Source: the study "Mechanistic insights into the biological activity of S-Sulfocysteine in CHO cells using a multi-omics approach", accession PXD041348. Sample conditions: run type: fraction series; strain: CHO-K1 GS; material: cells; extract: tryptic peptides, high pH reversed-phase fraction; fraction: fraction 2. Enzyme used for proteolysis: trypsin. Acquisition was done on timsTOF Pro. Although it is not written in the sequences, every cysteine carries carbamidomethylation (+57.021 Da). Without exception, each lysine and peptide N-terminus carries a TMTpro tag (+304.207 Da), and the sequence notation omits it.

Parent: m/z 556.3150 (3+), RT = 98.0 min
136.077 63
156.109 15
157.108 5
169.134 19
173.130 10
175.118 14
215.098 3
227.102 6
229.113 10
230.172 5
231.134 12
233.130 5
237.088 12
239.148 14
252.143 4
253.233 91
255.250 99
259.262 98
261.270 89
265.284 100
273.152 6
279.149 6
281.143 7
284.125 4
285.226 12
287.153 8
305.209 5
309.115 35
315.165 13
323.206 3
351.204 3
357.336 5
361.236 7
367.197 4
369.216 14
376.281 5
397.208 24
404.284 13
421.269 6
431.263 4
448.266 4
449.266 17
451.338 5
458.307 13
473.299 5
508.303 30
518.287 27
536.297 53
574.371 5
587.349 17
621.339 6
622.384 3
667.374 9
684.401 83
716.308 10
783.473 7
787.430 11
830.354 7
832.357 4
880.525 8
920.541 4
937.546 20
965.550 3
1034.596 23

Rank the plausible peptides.
#1 GSSPPGPVPEGLIR - 0.90

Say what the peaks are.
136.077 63 ?
156.109 15 ?
157.108 5 y1-18
169.134 19 ?
173.130 10 ?
175.118 14 y1
215.098 3 ?
227.102 6 ?
229.113 10 ?
230.172 5 ?
231.134 12 ?
233.130 5 ?
237.088 12 ?
239.148 14 ?
252.143 4 ?
253.233 91 ?
255.250 99 ?
259.262 98 ?
261.270 89 ?
265.284 100 ?
273.152 6 ?
279.149 6 ?
281.143 7 ?
284.125 4 internal PEG
285.226 12 ?
287.153 8 ?
305.209 5 ?
309.115 35 ?
315.165 13 ?
323.206 3 ?
351.204 3 internal PGPV
357.336 5 ?
361.236 7 ?
367.197 4 ?
369.216 14 ?
376.281 5 ?
397.208 24 internal PEGL
404.284 13 ?
421.269 6 a2
431.263 4 ?
448.266 4 ?
449.266 17 b2
451.338 5 ?
458.307 13 y4
473.299 5 ?
508.303 30 a3
518.287 27 b3-18
536.297 53 b3
574.371 5 ?
587.349 17 y5
621.339 6 ?
622.384 3 ?
667.374 9 y6-17
684.401 83 y6
716.308 10 ?
783.473 7 y7
787.430 11 b6
830.354 7 ?
832.357 4 ?
880.525 8 y8
920.541 4 ?
937.546 20 y9
965.550 3 ?
1034.596 23 y10

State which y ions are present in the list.
y1, y4, y5, y6, y7, y8, y9 and y10.

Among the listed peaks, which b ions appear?
b2, b3 and b6.

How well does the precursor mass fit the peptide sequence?
Theoretical m/z = 556.3198, thus error = -8.6 ppm.